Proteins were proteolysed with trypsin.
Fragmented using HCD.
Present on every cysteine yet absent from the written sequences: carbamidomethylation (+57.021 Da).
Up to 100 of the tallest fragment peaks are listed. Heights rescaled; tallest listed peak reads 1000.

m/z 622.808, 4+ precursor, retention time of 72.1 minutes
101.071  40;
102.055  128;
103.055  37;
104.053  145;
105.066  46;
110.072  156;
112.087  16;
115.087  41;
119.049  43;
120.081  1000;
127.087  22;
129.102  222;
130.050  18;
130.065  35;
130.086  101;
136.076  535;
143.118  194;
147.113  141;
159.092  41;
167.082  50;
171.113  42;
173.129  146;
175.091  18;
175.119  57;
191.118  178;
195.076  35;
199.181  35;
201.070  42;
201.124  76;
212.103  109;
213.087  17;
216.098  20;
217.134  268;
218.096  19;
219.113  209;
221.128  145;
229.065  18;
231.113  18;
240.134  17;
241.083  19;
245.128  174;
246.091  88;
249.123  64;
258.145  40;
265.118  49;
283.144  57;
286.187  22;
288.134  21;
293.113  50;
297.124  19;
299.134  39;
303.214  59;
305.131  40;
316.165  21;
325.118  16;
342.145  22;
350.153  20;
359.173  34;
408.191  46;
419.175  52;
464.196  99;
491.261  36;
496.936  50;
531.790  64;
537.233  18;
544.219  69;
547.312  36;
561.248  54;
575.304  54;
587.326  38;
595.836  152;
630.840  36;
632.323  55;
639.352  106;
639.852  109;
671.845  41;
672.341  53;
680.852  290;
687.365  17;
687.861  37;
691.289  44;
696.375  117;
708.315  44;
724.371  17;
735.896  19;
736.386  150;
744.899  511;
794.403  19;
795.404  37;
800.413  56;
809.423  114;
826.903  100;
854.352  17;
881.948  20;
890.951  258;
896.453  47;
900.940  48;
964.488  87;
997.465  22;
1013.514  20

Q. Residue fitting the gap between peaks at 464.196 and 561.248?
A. The observed gap, 97.052, agrees with the residue mass of proline (P), 97.053.

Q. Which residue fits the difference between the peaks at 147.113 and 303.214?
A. Gap 156.101: arginine (R), residue mass 156.101.

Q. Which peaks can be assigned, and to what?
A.
- immonium E, 102.06
- immonium M, 104.05
- immonium R-NH3, 112.09
- immonium F, 120.08
- y1-H2O, 129.10
- y1-NH3, 130.09
- immonium Y, 136.08
- y1, 147.11
- a2, 191.12
- internal-NP, 212.10
- internal-PF-CO, 217.13
- internal-MN-CO, 218.10
- b2, 219.11
- internal-PF, 245.13
- internal-MN, 246.09
- internal-YE-CO, 265.12
- y2-NH3, 286.19
- internal-YE, 293.11
- internal-PNS, 299.13
- y2, 303.21
- b3, 350.15
- internal-NPF, 359.17
- internal-PFY, 408.19
- b4, 464.20
- y13+++, 496.94
- internal-PFYE, 537.23
- b5-NH3, 544.22
- y9++, 547.31
- b5, 561.25
- y10-NH3++, 587.33
- y10++, 595.84
- y11-NH3++, 630.84
- y11++, 639.35
- y11++ 13C, 639.85
- y12-H2O++, 687.37
- y12-NH3++, 687.86
- b6-NH3, 691.29
- y12++, 696.38
- b6, 708.32
- y13-H2O++, 735.90
- y13-NH3++, 736.39
- y13++, 744.90
- y14-H2O++, 800.41
- y14++, 809.42
- b7-NH3, 854.35
- y15-H2O++, 881.95
- y15++, 890.95
- y16++, 964.49

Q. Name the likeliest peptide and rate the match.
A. FAMNPFYEPNSPIRSSAFERK (prob. 0.99)

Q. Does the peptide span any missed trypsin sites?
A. Yes: after R14 and R20 (2 in all).

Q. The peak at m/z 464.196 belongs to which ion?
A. The ion b4 accounts for m/z 464.196: the first 4 residues (FAMN), charge 1+.

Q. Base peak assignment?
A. Identity of m/z 120.081: immonium F - the immonium ion of phenylalanine.

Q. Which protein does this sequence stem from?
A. Trafficking protein particle complex 2B (Trappc2b, Q8R3W2), residues 109 to 129.